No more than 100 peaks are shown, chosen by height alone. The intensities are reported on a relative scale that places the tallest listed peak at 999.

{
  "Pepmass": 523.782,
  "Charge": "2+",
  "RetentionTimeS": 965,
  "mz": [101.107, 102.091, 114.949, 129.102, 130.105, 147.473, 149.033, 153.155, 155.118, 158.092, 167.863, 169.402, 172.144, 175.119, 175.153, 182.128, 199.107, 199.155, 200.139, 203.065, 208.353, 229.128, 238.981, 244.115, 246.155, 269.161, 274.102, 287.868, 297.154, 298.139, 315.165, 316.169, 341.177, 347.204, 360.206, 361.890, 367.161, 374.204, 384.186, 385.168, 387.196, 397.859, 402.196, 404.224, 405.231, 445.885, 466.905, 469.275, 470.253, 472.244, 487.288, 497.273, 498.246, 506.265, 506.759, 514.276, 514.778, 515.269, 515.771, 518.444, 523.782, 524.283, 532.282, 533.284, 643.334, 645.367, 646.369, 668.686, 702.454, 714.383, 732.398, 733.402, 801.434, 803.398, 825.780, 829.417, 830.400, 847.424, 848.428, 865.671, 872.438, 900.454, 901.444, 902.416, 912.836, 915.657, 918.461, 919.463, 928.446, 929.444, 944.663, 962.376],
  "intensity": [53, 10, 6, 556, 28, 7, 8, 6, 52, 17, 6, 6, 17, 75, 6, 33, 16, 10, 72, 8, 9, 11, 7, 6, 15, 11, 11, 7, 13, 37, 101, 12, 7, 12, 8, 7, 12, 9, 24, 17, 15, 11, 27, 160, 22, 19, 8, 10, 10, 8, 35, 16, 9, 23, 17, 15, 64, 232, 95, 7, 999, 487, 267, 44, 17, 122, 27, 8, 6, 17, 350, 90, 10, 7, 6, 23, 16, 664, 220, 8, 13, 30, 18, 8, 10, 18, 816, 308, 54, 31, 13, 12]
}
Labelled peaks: 175.119 y1+, 246.155 y2+, 347.204 y3+, 404.224 y4+, 532.282 y5+, 645.367 y6+, 732.398 y7+, 847.424 y8+, 918.461 y9+, 200.139 b2+, 315.165 b3+, 402.196 b4+, 643.334 b6+, 872.438 b9+, 158.092 y1-NH3+, 229.128 y2-NH3+, 387.196 y4-NH3+, 514.276 y5-H2O+, 714.383 y7-H2O+, 829.417 y8-H2O+, 830.400 y8-NH3+, 900.454 y9-H2O+, 182.128 b2-H2O+, 297.154 b3-H2O+, 298.139 b3-NH3+, 384.186 b4-H2O+, 385.168 b4-NH3+, 497.273 b5-H2O+, 101.107 a1+, 172.144 a2+, 374.204 a4+, 514.778 precursor-H2O++, 515.269 precursor-NH3++, 523.782 precursor++, 203.065 internal DS, 274.102 internal ADS, 316.169 b3+ 13C, 405.231 y4+ 13C, 515.771 precursor-NH3++ 13C, 524.283 precursor++ 13C, 533.284 y5+ 13C, 646.369 y6+ 13C, 733.402 y7+ 13C, 848.428 y8+ 13C, 919.463 y9+ 13C
Best candidate: KADSIQGTAR (confidence 99%)
Share of listed intensity explained: 83%; Neutral mass: 1045.549 Da; Order taken from the database: none

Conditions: Organism(s): Homo sapiens. MS2 fragmentation method: HCD.